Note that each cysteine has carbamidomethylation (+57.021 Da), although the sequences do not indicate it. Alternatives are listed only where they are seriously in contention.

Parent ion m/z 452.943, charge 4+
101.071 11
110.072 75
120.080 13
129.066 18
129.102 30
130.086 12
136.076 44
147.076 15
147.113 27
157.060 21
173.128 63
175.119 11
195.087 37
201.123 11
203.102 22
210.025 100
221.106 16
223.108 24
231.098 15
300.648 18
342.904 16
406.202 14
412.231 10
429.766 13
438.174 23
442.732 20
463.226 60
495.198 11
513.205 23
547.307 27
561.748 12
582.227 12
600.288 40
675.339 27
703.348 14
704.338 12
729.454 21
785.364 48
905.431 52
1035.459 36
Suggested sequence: HGSSSGSSSSYGQHGSGSR
Est. probability: 0.99
Mods: none; Chemical formula: C69H105N27O31; Share of listed intensity explained: 46%; Bonds covered: 9 of 18; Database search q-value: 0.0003; Organism: Homo sapiens; Neutral mass: 1807.743 Da
Annotation: 101.071 = Imm-Q | 110.072 = Imm-H | 136.076 = Imm-Y | 175.119 = y1 | 195.087 = b2 | 223.108 = y5-H2O 2+ | 300.648 = y6 2+ | 406.202 = y4 | 438.174 = b5-H2O | 463.226 = y5 | 495.198 = b6-H2O | 513.205 = b6 | 561.748 = y11 2+ | 582.227 = b7-H2O | 600.288 = y6 | 785.364 = y8 | 1035.459 = y10

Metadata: Digestion protease: trypsin. Spectra were acquired on Orbitrap Fusion. Processing: isotope clusters collapsed and converted to charge 1; other peaks left as measured.